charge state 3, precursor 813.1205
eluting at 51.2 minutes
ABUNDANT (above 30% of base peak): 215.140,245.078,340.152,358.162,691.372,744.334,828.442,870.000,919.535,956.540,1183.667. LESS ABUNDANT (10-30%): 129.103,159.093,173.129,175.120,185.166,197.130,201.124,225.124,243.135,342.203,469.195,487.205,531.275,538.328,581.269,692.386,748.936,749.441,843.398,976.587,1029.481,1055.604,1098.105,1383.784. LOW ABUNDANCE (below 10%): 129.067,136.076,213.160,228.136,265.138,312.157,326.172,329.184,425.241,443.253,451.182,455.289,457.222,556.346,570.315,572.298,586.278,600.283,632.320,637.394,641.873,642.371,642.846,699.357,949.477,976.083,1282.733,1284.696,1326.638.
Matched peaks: int. TV-CO = 173.129, y1 = 175.120, int. IV-CO = 185.166, int. PV = 197.130, int. TV = 201.124, int. IV = 213.160, a2 = 215.140, b2-H2O = 225.124, int. VQ = 228.136, b2 = 243.135, int. DE = 245.078, int. TVQ = 329.184, b3-H2O = 340.152, int. EIV = 342.203, b3 = 358.162, int. ELTV = 443.253, int. EIVI = 455.289, b4-H2O = 469.195, b4 = 487.205, y4 = 531.275, a5 = 572.298, b5 = 600.283, y5 = 632.320, y11++ = 641.873, y11++ iso1 = 642.371, y12++ = 692.386, b6 = 699.357, y13++ = 748.936, y13++ iso1 = 749.441, y7 = 828.442, y15++ = 870.000, y16++ = 919.535, y8 = 956.540, y17++ = 976.083, y17++ iso1 = 976.587, y9 = 1055.604, y19++ = 1098.105, y10 = 1183.667, y11 = 1282.733, y12 = 1383.784
Best candidate: EIDEIVIELTVQVKPVTPVC(cam)R [99%]
Modified residues: carbamidomethylation on C20
Chemical formula: C108H185N27O34S
Precursor mass error: +4.0 ppm
Share of listed intensity explained: 74%
Cleavages seen: 15 of 20
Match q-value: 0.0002
Source protein: Junctional adhesion molecule C (JAM3, Q9BX67)
Protein positions: 125-145
Taxon: Homo sapiens
Neutral mass: 2436.340 Da
Residues whose order the peaks leave open: E1-I2, I7-E8, P15-V16, P18-C20

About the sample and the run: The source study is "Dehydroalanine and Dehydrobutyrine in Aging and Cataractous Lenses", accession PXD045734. The analysed material came from Homo sapiens. Experimental condition: material: lens fiber cells; extract: urea-insoluble fraction; lens region: inner nucleus. The proteins underwent trypsin digestion. Precursors were fragmented using HCD; instrument: Q Exactive.